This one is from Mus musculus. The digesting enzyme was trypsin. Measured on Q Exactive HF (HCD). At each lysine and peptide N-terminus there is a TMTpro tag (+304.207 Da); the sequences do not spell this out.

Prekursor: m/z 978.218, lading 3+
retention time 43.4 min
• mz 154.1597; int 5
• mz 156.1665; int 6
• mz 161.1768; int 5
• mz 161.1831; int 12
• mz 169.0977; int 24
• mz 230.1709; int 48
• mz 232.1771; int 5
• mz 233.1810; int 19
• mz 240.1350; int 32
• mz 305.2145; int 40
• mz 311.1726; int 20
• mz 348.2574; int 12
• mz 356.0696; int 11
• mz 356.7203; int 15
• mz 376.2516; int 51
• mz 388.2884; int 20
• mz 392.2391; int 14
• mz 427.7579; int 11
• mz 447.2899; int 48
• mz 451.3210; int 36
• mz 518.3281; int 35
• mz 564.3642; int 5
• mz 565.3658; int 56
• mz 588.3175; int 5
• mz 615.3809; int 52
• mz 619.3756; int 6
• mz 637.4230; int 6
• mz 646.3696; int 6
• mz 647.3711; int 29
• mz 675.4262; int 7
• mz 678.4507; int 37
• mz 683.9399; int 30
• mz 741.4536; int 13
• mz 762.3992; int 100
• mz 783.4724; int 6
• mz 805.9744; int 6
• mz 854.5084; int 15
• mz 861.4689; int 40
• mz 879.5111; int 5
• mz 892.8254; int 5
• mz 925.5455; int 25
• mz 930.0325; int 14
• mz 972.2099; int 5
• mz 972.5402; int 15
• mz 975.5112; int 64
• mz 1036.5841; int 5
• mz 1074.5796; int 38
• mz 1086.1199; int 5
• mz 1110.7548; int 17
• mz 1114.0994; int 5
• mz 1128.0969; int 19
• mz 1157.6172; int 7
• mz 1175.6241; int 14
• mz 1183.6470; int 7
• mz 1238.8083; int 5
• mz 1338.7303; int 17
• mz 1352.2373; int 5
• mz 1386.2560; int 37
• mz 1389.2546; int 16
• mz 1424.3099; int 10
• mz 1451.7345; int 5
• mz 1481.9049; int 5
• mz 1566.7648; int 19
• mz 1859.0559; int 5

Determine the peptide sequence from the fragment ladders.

Precursor: m/z 978.218; charge: 3+; neutral mass: 2931.632 Da.

The y ions, taken from the C-terminus, build up from water plus a proton (19.018):
y1 451.3210: +432.3032 = K(+304.21)
y2 565.3658: +114.0448 = N
y3 678.4507: +113.0849 = L/I
y4 1110.7548: +432.3041 = K(+304.21)
y5 1238.8083: +128.0535 = Q
y7 1481.9049: +243.0966 = a gap that may be D + Q, or E + N, or G + W (this step gives no order)
y? 1859.0559: +377.1510 = residues not identified by this step
MH+ - last y ion: 1073.58 = residues not identified by this step

The b ladder begins at 1.007 (a proton) and is read from the N-terminus:
b1 376.2516: +375.2443 = A with the terminal +304.21
b2 447.2899: +71.0383 = A
b3 518.3281: +71.0382 = A
b4 647.3711: +129.0430 = E
b5 762.3992: +115.0281 = D
b6 861.4689: +99.0697 = V
b7 975.5112: +114.0423 = N
b8 1074.5796: +99.0684 = V
b9 1175.6241: +101.0445 = T
b11 1451.7345: +276.1104 = a gap that may be E + F (this step gives no order)
b12 1566.7648: +115.0303 = D

Given the precursor mass, the b ion at 1566.7648 and the y ion at 1238.8083 break bonds that are 128.07 apart: Q

Partial sequence: AAAEDVNVT[276.1104]DQQKLNK. L stands for leucine or isoleucine, which have the same mass.

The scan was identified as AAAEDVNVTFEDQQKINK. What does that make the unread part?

Gap 276.1104 -> FE (276.111)
The whole peptide comes to 2931.612 Da, against 2931.632 measured.

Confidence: 0.99
Matched peaks: 305.21 is whole tag; 348.26 is a_1; 376.25 is b_1; 447.29 is b_2; 451.32 is y_1; 518.33 is b_3; 565.37 is y_2; 619.38 is a_4; 647.37 is b_4; 675.43 is y_6-NH3²⁺; 678.45 is y_3; 683.94 is y_6²⁺; 741.45 is y_7²⁺; 762.40 is b_5; 805.97 is y_8²⁺; 861.47 is b_6; 879.51 is y_9²⁺; 930.03 is y_10²⁺; 972.21 is parent-H2O³⁺; 972.54 is parent-NH3³⁺; 975.51 is b_7; 1036.58 is y_12²⁺; 1074.58 is b_8; 1086.12 is y_13²⁺; 1110.75 is y_4; 1128.10 is b_15²⁺; 1157.62 is b_9-H2O; 1175.62 is b_9; 1238.81 is y_5; 1451.73 is b_11; 1481.90 is y_7; 1566.76 is b_12; 1859.06 is y_10